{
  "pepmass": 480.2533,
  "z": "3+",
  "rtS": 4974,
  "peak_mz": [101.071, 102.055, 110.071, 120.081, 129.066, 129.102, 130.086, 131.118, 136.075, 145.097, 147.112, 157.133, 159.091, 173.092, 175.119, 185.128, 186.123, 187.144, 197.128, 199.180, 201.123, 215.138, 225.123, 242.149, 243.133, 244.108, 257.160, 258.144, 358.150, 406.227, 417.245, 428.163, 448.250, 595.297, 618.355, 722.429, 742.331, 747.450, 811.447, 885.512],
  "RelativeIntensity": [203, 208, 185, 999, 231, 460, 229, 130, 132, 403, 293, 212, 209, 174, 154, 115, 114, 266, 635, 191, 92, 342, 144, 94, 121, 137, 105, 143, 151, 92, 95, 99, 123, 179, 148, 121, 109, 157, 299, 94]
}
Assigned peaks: y1 +R = 175.12 | y3 +EL = 417.25 | b2 +LQ = 242.15 | b2-NH3 = 225.12 | imm. Q = 101.07 | imm. E = 102.06 | imm. H = 110.07 | imm. W = 159.09
First choice: LQALDTGWHELR
Reliability: strong, 90%
Chemical formula: C64H99N19O19; Explained intensity: 15%; Order not fixed by the main ion series: L1-Q2, A3-H9, E10-L11

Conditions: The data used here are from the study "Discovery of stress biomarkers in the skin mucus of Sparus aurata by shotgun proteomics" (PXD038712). The sample was sourced from Sparus aurata. Recorded for this sample: material: skin mucus; treatment: hypoxia. Digest: trypsin. Instrument for these spectra: Q Exactive.